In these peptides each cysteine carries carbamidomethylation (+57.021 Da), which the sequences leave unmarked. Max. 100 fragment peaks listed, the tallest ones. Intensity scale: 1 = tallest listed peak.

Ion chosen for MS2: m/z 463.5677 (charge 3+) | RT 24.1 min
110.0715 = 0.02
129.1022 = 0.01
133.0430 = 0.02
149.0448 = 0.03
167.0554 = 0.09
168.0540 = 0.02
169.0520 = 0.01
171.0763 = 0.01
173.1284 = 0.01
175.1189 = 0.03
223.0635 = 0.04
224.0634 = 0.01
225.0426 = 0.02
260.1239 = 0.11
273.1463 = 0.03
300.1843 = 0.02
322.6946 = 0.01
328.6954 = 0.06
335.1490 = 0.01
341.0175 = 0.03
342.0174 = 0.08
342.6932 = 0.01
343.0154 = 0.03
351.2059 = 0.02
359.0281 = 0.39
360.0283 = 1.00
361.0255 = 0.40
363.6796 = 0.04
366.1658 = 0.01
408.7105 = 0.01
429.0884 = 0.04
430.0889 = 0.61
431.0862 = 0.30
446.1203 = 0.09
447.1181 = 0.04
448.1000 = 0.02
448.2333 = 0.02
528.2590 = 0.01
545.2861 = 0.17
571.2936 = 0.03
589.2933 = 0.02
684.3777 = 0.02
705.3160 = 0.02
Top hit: RGK[GG]DLCPLCR
Estimated probability: 90%
Monoisotopic mass: 1387.6813 Da
Precursor mass error: -0.0 ppm
Cleavages seen: 6 of 9
Protein match: Ring finger protein (A0A0F7SJC1)
Stretches of unproven order: R1-D4
Annotation: 545.2861 = y4, 571.2936 = b4, 273.1463 = y4 2+, 175.1189 = y1, 133.0430 = imm C(cam), 705.3160 = y5, 684.3777 = b5, 448.2333 = y3, 335.1490 = y2, 528.2590 = y4-NH3, 342.6932 = b5 2+

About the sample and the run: Organism(s): Phaffia rhodozyma. Recorded for this sample: strain: CBS 6938; genotype: wild type; material: cells; time: 12 h culture; extract: K-ε-GG ubiquitin remnant peptide enrichment. Protein digestion was performed with trypsin. Acquired on Q Exactive HF-X with HCD.